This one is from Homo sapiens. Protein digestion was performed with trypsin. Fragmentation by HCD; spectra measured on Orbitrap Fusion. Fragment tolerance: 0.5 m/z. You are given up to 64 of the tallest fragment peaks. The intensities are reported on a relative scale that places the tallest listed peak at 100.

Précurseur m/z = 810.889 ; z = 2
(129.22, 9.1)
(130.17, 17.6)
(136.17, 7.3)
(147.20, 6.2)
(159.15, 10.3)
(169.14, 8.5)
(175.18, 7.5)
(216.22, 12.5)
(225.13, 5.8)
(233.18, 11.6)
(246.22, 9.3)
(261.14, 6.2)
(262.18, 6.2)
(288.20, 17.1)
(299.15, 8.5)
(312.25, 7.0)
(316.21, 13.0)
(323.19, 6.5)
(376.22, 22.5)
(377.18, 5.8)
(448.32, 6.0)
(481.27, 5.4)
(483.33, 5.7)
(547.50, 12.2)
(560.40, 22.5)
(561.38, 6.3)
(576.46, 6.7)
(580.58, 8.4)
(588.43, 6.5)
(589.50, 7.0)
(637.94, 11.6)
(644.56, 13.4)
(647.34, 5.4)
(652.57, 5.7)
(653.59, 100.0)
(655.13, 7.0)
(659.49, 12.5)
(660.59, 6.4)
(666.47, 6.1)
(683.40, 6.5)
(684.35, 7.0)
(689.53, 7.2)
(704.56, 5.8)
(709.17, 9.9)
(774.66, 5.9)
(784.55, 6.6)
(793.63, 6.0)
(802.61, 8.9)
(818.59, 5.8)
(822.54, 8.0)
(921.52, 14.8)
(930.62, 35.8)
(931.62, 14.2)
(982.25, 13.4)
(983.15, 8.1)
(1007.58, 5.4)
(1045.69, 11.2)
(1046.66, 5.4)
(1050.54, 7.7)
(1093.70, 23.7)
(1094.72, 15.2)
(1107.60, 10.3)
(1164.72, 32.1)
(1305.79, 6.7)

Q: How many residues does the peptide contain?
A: Residue count: 12.

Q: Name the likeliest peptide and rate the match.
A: WEPYDPEKKWDK (confidence 99%)

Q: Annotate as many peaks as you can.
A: y1-H2O at 129.22, y1-NH3 at 130.17, Imm-Y at 136.17, y1 at 147.20, a2 at 288.20, b2 at 316.21, y3 at 448.32, y10-H2O++ at 644.56, y10++ at 653.59, y5 at 704.56, y11-H2O++ at 709.17, y7 at 930.62, y7 13C at 931.62, y8 or b8 at 1045.69, y10 at 1305.79